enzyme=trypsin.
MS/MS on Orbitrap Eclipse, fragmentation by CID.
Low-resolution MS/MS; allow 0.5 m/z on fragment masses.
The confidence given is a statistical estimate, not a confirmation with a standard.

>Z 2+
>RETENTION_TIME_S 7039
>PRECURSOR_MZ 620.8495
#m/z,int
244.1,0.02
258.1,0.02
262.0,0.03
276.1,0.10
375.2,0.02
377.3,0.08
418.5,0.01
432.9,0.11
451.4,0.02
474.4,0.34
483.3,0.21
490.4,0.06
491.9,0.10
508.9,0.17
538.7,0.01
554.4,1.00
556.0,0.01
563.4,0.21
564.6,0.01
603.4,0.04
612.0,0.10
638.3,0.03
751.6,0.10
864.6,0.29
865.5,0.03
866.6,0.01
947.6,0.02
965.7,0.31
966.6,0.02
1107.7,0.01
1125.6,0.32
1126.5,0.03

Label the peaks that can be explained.
1125.6 (b7); 965.7 (b6); 864.6 (b5); 612.0 (prec-18^2); 276.1 (y2); 751.6 (b4); 377.3 (y3); 490.4 (y4); 603.4 (y5); 638.3 (b3); 1126.5 (b7 iso1); 865.5 (b5 iso1); 947.6 (b6-18); 258.1 (y2-18); 966.6 (b6 iso1); 418.5 (b1); 1107.7 (b7-18)

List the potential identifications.
[+304.2071]-LGYILTC[+57.0215]P
Conf.: 99%
Not ruled out: none close

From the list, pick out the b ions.
b1, b3, b4, b5, b6 and b7.

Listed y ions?
y2, y3, y4 and y5.

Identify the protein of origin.
Creatine kinase S-type, mitochondrial (Ckmt2, Q6P8J7), residues 311 to 318; it is shared, with other genes numbering 2.

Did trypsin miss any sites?
No missed cleavages.